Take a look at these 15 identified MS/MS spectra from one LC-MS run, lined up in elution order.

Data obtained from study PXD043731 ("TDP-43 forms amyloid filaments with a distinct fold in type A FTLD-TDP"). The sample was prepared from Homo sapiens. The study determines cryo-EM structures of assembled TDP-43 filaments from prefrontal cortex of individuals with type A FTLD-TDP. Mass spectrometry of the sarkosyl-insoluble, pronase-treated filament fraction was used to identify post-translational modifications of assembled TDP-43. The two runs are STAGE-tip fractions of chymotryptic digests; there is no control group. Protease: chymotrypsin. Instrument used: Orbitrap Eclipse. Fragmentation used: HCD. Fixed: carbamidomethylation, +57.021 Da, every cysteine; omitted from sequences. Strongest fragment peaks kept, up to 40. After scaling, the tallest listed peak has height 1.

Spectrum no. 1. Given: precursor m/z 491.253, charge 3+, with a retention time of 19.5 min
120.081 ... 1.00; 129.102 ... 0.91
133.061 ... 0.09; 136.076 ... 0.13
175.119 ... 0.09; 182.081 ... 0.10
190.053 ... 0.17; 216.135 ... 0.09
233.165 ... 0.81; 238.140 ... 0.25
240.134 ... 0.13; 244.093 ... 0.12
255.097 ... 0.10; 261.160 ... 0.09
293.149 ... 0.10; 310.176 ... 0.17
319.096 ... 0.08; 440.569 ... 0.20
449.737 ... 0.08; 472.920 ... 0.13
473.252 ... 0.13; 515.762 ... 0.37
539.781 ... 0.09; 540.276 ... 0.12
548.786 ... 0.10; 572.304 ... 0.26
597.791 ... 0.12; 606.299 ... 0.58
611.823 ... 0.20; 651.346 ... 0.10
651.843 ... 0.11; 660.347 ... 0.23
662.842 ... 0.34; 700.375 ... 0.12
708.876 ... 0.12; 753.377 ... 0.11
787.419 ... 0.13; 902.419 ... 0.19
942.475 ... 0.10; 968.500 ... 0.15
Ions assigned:
120.081	immonium F
136.076	immonium Y
182.081	y1
216.135	int(SK)
233.165	a2
244.093	int(DQ)
261.160	b2
293.149	y2-NH3
310.176	y2
539.781	y9-H2O^2
540.276	y9-NH3^2
548.786	y9^2
597.791	y10-NH3^2
606.299	y10^2
662.842	y11^2
753.377	y6
968.500	y8
Putative peptide: FIDQSKKDAEKY
Estimated confidence: 99%
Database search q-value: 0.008

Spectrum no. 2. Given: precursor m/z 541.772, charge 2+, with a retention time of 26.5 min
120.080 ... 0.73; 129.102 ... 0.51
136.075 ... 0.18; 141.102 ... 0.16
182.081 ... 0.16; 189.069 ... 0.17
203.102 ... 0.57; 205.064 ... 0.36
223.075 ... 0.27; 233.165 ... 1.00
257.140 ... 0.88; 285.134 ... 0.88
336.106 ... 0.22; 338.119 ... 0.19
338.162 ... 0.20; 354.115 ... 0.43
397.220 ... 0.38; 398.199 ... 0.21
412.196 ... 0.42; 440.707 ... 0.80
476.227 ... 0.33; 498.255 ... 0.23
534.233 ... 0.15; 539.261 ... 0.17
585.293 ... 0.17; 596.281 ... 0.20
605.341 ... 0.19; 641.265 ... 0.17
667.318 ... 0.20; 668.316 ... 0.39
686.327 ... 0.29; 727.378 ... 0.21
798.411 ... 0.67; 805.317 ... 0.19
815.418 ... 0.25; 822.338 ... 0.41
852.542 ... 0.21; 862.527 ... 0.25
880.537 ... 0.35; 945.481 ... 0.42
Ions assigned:
120.080	immonium F
257.140	a2
285.134	b2
338.162	b3-H2O
397.220	y4
412.196	b8^2
440.707	b9^2
476.227	b10^2
668.316	b7-H2O
686.327	b7
727.378	y8
798.411	y9
945.481	y10
Putative peptide: HFAAASTHGAL
Estimated confidence: 99%
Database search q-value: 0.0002

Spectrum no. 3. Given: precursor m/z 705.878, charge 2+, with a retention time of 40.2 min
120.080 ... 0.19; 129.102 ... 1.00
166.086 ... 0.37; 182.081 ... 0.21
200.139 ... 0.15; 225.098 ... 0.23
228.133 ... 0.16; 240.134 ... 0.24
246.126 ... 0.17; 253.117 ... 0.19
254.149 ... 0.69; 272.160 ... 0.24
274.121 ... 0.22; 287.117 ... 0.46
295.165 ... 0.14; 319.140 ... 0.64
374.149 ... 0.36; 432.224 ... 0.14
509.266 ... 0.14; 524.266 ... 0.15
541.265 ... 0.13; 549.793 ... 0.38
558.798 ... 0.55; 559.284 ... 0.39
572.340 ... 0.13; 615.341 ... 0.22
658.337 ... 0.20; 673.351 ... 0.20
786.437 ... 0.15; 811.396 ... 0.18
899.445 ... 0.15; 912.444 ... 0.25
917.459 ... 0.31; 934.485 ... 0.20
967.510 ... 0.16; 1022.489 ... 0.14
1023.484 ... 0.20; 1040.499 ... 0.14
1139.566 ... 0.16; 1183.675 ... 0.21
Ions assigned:
182.081	y1
295.165	y2
541.265	b5-H2O
549.793	b11-H2O^2
558.798	b11^2
615.341	b12^2
658.337	b6
899.445	b9-H2O
917.459	b9
967.510	y9
Putative peptide: VSEKDVTSAKALY
Estimated confidence: 90%
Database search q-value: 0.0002

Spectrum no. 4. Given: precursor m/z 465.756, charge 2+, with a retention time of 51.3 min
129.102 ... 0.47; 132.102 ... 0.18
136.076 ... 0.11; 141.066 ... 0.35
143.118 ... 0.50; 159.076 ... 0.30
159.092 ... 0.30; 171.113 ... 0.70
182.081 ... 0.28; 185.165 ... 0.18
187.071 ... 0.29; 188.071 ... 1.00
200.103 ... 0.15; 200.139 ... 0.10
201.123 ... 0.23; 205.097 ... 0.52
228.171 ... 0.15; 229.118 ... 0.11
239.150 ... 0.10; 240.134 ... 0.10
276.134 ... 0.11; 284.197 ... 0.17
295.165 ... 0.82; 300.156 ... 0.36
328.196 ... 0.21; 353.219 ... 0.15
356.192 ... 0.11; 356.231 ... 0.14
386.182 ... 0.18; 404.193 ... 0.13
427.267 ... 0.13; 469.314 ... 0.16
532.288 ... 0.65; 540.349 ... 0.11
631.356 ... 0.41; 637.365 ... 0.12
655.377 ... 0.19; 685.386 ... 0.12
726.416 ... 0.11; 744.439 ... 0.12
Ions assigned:
159.076	a2
159.092	immonium W
187.071	b2
205.097	y1
276.134	y2
300.156	b3
328.196	b6^2
356.231	int(VKQ)
386.182	y3-H2O
404.193	y3
427.267	int(VKQA)
469.314	int(LVKQ)
532.288	y4
631.356	y5
637.365	b6-H2O
655.377	b6
726.416	b7
744.439	y6
Putative peptide: ADLVKQAW
Estimated confidence: 99%
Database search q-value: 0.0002

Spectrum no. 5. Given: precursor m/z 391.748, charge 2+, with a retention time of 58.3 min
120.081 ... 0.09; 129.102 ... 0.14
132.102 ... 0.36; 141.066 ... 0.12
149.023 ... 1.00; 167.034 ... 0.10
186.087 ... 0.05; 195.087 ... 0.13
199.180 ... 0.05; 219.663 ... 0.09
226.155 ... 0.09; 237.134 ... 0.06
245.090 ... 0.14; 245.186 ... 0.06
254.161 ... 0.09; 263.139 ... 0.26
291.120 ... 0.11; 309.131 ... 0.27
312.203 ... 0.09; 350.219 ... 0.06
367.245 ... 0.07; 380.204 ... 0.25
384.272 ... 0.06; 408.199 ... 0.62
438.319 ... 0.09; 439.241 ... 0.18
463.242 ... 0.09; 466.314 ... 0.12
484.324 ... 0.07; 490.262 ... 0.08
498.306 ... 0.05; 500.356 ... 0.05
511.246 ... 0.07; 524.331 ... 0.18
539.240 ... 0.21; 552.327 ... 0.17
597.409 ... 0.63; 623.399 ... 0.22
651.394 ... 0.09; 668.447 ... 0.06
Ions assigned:
132.102	y1
186.087	b3
367.245	int(PRL)
439.241	b5
466.314	int(PRLV)
500.356	y4
524.331	a6
552.327	b6
597.409	y5
623.399	a7
651.394	b7
668.447	y6
Putative peptide: GGAPRLVL
Estimated confidence: 99%
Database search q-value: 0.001

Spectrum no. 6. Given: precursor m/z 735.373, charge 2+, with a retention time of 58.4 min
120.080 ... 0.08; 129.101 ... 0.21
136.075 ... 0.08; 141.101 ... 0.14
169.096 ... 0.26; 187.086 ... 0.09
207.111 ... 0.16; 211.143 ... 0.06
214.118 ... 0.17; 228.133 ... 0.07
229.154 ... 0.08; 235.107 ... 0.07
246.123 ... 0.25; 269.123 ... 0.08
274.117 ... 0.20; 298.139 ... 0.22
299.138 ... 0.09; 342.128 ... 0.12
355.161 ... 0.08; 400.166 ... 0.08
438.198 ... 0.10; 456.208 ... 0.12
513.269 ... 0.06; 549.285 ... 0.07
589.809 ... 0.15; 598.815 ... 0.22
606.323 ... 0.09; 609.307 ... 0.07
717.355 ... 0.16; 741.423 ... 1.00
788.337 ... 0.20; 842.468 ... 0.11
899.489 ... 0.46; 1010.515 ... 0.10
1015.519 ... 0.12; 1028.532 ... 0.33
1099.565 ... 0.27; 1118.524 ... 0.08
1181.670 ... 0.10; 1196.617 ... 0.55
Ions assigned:
141.101	int(PA-CO)
169.096	int(PA)
211.143	y2-H2O
229.154	y2
246.123	a2
274.117	b2
298.139	int(PAE)
355.161	int(PAEG)
456.208	int(PAEGT)
589.809	y12-H2O^2
598.815	y12^2
741.423	y7
842.468	y8
899.489	y9
1010.515	y10-H2O
1028.532	y10
1099.565	y11
1196.617	y12
Putative peptide: SWPAEGTPASTRPL
Estimated confidence: 99%
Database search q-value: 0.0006

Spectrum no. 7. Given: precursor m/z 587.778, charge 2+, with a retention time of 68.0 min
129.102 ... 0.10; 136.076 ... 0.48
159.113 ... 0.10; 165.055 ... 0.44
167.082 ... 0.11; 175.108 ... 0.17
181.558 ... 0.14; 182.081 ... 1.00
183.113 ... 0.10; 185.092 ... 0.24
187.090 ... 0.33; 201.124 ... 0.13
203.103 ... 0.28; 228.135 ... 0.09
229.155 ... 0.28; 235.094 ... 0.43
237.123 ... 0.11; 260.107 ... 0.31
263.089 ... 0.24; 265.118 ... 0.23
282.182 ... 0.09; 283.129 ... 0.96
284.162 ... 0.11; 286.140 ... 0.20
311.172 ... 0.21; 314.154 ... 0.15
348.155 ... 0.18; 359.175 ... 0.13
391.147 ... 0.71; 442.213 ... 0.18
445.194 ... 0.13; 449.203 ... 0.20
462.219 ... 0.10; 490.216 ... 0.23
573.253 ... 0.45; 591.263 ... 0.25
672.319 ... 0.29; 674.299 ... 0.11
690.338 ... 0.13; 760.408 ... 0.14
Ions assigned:
136.076	immonium Y
175.108	int(TT-CO)
182.081	y1
183.113	int(VT-H2O)
185.092	int(TT-H2O)
201.124	int(VT)
203.103	int(TT)
228.135	int(QV)
235.094	a2
260.107	int(MQ)
263.089	b2
265.118	y2-H2O
283.129	y2
359.175	int(MQV)
391.147	b3
462.219	a4
490.216	b4
573.253	b5-H2O
591.263	b5
672.319	b6-H2O
690.338	b6
Putative peptide: MMQVTVTTTY
Estimated confidence: 99%
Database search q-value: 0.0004

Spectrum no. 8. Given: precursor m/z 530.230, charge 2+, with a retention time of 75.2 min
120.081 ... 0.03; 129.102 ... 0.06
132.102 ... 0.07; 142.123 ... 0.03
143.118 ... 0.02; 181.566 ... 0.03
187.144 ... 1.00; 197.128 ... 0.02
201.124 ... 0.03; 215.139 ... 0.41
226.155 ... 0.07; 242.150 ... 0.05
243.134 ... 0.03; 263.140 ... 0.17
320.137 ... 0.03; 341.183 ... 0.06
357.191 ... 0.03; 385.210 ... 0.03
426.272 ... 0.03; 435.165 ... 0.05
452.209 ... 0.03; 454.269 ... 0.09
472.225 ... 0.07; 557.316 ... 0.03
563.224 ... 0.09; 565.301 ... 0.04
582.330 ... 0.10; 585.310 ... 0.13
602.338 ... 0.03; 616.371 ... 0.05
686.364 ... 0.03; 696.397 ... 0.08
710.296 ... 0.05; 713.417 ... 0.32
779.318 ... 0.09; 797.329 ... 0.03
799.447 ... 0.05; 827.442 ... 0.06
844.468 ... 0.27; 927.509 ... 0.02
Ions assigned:
120.081	immonium F
263.140	y2
320.137	b3
435.165	b4
563.224	b5
710.296	b6
779.318	b7-H2O
797.329	b7
Putative peptide: [Gln->pyro-Glu]-QAHDQFSPF
Estimated confidence: 90%
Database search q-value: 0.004

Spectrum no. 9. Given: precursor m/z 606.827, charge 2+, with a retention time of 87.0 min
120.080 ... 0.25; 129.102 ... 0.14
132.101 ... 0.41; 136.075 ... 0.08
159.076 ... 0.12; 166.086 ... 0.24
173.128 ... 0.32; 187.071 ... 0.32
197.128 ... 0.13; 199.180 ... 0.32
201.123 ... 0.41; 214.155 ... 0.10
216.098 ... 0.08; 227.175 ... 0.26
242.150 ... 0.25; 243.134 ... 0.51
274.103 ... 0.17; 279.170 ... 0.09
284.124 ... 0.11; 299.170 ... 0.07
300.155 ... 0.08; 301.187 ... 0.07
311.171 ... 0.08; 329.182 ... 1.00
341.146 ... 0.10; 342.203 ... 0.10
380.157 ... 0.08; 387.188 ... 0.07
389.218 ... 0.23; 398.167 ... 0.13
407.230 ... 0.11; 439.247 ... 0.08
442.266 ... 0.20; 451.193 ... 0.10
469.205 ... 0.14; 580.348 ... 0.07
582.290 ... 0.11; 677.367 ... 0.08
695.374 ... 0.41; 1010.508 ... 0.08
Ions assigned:
132.101	y1
199.180	a2
227.175	b2
242.150	int(LAG)
243.134	y2-H2O
274.103	int(SGE)
284.124	int(PAD)
299.170	int(LAGG)
300.155	y3-H2O
341.146	int(GPAD)
387.188	y4-H2O
580.348	b7
677.367	b8-H2O
695.374	b8
Putative peptide: ILAGGPADLSGEL
Estimated confidence: 90%
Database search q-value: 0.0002

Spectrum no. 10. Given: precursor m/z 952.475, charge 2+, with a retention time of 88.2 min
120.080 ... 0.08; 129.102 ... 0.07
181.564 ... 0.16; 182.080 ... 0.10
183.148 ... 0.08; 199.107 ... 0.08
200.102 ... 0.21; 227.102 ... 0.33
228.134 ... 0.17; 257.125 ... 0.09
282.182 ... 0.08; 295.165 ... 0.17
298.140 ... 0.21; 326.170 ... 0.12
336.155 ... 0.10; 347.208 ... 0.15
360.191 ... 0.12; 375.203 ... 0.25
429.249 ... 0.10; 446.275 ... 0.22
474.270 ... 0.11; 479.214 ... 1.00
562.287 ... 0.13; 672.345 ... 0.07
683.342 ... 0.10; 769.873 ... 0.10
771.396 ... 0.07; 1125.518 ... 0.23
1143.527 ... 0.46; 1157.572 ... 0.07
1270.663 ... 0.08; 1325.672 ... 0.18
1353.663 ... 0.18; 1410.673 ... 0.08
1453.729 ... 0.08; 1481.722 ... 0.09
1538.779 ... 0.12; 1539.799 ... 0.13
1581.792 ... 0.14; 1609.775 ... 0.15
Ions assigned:
182.080	y1
200.102	int(AGA)
257.125	int(GAGA)
295.165	y2
326.170	int(DPI)
769.873	b16^2
1125.518	b11-H2O
1143.527	b11
1325.672	a13
1353.663	b13
1410.673	b14
1453.729	a15
1481.722	b15
1581.792	a17
1609.775	b17
Putative peptide: EGEGSGLIREDPIGAGALY
Estimated confidence: 90%
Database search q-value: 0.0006

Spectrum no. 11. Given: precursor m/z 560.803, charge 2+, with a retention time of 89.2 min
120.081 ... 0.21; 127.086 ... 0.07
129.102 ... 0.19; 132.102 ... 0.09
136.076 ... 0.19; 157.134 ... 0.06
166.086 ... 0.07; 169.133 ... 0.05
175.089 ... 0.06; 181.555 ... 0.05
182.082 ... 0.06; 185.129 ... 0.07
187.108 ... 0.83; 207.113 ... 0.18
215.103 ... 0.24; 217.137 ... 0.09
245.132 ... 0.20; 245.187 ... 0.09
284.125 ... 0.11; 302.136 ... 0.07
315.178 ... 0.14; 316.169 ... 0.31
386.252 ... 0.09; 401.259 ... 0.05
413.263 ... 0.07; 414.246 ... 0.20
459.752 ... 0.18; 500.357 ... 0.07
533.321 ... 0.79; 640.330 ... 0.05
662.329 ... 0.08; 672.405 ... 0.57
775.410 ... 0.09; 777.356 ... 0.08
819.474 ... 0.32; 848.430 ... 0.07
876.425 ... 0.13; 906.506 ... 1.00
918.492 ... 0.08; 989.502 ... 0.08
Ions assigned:
120.081	immonium F
132.102	y1
187.108	a2
215.103	b2
245.187	y2
284.125	b3-H2O
302.136	b3
500.357	y4
672.405	y6
777.356	b7
819.474	y7
848.430	a8
876.425	b8
906.506	y8
989.502	b9
Putative peptide: DVSFGDRVLL
Estimated confidence: 99%
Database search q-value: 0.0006

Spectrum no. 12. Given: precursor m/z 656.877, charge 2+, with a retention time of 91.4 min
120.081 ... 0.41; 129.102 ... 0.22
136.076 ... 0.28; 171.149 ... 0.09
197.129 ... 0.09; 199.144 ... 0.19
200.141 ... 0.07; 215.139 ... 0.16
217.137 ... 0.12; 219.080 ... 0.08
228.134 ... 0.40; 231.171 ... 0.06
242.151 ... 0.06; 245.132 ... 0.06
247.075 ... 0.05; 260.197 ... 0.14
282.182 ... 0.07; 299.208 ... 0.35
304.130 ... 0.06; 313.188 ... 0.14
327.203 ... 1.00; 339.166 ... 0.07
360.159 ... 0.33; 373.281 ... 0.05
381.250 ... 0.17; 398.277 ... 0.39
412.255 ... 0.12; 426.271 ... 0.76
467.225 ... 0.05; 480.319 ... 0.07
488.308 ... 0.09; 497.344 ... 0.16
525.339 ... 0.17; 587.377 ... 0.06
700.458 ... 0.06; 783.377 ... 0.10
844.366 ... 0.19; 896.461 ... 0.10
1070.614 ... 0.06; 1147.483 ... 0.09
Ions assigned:
215.139	a2
260.197	y2
339.166	b3-H2O
373.281	y3
467.225	b4-H2O
488.308	y4
587.377	y5
700.458	y6
1070.614	y9
Putative peptide: ELNQQLVDLKL
Estimated confidence: 90%
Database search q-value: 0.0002

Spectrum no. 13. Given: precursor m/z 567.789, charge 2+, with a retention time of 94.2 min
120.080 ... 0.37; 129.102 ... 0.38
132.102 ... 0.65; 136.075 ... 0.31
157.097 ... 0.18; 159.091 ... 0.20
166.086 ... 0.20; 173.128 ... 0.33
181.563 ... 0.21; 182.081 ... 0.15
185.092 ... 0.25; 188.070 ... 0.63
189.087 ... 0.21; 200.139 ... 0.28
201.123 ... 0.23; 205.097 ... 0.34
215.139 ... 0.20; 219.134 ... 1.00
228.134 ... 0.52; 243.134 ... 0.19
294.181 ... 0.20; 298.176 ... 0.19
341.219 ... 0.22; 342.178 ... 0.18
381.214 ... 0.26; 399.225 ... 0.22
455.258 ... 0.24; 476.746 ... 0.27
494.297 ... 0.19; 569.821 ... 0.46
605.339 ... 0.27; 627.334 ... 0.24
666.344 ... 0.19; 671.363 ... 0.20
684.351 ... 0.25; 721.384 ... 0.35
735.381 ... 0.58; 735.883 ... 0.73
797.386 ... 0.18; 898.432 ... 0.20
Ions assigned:
132.102	y1
157.097	a2
185.092	b2
201.123	y2-H2O
219.134	y2
298.176	b3
381.214	b4-H2O
399.225	b4
494.297	b5-H2O
627.334	b6
666.344	b7-H2O
684.351	b7
797.386	b8-H2O
898.432	b9-H2O
Putative peptide: SPITIDGMTSL
Estimated confidence: 99%
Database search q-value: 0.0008

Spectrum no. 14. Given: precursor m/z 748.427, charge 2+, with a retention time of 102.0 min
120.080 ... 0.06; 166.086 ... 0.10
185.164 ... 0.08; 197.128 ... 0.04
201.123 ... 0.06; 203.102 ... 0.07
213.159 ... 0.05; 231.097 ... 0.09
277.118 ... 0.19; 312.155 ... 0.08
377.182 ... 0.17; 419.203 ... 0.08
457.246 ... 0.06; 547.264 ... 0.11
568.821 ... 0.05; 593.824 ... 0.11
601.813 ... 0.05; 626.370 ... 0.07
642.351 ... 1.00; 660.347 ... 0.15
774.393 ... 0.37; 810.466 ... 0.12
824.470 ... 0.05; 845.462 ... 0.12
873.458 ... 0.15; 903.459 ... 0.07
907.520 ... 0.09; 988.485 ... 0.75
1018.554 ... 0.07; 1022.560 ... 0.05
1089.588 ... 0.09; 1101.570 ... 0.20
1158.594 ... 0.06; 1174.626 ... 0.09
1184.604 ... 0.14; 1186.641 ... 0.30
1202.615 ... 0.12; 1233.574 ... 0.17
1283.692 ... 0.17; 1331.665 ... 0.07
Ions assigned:
120.080	immonium F
166.086	y1
185.164	a2
213.159	b2
377.182	y4
593.824	y11^2
642.351	y12^2
1018.554	y9
1089.588	y10
1186.641	y11
1283.692	y12
Putative peptide: VLPPACVRLLPGGF
Estimated confidence: 90%
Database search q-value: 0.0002
Probably mixed in: RFDGALNVDLTEF [z=2] - b3 419.203, b5 547.264, b6 660.347, b7 774.393, b8 873.458, b9 988.485, b10 1101.570, b11 1202.615, b12 1331.665

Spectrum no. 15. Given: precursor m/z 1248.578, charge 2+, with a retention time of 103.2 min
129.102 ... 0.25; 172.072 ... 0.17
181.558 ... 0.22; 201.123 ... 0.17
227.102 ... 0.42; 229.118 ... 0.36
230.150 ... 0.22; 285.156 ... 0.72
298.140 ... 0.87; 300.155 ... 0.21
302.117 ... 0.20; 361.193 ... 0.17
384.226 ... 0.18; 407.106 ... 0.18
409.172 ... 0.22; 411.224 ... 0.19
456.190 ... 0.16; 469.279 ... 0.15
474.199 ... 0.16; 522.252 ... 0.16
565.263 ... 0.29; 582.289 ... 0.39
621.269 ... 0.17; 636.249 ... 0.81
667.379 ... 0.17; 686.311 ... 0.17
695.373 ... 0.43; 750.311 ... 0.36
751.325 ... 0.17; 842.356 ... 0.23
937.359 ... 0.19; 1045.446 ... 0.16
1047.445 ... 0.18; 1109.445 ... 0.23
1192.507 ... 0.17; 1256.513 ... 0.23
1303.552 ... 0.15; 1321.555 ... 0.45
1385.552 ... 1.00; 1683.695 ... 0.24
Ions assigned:
230.150	b2
285.156	int(LGN)
298.140	int(PEA)
300.155	y3-H2O
302.117	int(PGM[Oxidation])
361.193	b3
384.226	int(GNLV)
407.106	int(MCD)
411.224	int(PEAL)
474.199	int(PGM[Oxidation]TA)
582.289	int(PEALGN)
621.269	int(PGM[Oxidation]TAF)
636.249	b5
937.359	b8
1045.446	b10-CH4SO
1109.445	b10
1192.507	b11-CH4SO
1256.513	b11
1321.555	b12-CH4SO
1385.552	b12
Putative peptide: TKMCDPGM[Oxidation]TAFEPEALGNLVEGL
Estimated confidence: 85%
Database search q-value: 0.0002